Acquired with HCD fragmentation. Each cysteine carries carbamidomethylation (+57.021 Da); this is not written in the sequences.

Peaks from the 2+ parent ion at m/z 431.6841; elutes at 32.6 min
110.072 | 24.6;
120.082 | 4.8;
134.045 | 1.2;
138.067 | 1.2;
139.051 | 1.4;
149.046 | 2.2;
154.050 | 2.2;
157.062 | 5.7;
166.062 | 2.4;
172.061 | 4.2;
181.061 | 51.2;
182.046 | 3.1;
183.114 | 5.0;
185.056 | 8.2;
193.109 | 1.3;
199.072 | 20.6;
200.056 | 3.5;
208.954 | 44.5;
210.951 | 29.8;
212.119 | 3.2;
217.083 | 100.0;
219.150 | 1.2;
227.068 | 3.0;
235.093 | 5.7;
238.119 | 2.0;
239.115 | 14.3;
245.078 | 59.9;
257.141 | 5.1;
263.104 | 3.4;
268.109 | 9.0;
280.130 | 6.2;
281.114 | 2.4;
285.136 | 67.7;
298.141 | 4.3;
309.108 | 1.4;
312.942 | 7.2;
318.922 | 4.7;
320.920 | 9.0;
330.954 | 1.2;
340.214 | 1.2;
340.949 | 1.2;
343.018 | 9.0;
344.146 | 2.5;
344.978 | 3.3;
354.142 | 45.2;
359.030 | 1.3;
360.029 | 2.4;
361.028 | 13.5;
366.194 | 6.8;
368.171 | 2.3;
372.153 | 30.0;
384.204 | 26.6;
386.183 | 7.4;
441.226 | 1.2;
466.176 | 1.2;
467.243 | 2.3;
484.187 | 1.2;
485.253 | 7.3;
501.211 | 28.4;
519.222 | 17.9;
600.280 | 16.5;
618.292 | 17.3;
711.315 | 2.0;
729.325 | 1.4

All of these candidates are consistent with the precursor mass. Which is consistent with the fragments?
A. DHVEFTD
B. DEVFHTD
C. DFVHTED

It's B: DEVFHTD.

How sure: 95%
Peaks accounted for:
y1 +D: 134.045
y2 +T: 235.093
y3 +H: 372.153
y4 +F: 519.222
y5 +V: 618.292
b2 +DE: 245.078
b3 +V: 344.146
b6 +FHT: 729.325
y3-18: 354.142
y4-18: 501.211
y5-18: 600.280
b2-18: 227.068
b6-18: 711.315
a2: 217.083
internal-HT: 239.115
internal-FH-28: 257.141
internal-FH: 285.136
internal-FHT-18: 368.171
internal-VFH: 384.204
internal-FHT: 386.183
internal-VFHT: 485.253
Imm-H: 110.072
Imm-F: 120.082